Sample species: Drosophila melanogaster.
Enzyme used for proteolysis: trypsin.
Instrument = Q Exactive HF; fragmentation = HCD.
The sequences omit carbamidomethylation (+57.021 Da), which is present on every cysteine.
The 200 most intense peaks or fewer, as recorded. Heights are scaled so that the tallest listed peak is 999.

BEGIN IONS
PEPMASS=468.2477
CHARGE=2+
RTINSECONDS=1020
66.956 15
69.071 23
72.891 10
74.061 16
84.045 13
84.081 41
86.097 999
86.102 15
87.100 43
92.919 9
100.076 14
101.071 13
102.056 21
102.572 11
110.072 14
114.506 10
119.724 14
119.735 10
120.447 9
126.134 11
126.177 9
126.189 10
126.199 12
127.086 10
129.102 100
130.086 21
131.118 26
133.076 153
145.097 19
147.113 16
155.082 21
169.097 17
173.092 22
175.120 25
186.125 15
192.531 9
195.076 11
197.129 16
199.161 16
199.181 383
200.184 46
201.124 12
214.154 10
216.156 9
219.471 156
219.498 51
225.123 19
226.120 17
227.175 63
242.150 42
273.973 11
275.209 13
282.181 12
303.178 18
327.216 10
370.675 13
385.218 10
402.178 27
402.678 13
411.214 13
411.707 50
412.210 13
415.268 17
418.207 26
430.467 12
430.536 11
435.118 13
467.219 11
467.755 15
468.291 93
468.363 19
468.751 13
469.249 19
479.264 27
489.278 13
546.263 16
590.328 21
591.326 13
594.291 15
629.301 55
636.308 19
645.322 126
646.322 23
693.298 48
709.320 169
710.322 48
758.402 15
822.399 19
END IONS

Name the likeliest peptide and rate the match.
IIDDGM(ox)KK [near certain, 99%]

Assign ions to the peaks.
86.097 immonium L/I
199.181 a2+
709.320 y6+
645.322 y6-CH4SO+
129.102 y1-H2O+
227.175 b2+
411.707 y7++
710.322 y6+ isotope
200.184 a2+ isotope
87.100 immonium L/I isotope
84.081 immonium K-NH3
479.264 y4+
646.322 y6-CH4SO+ isotope
130.086 y1-NH3+
822.399 y7+
415.268 y4-CH4SO+
147.113 y1+
594.291 y5+
758.402 y7-CH4SO+
275.209 y2+
435.118 DDGM(ox) internal
412.210 y7++ isotope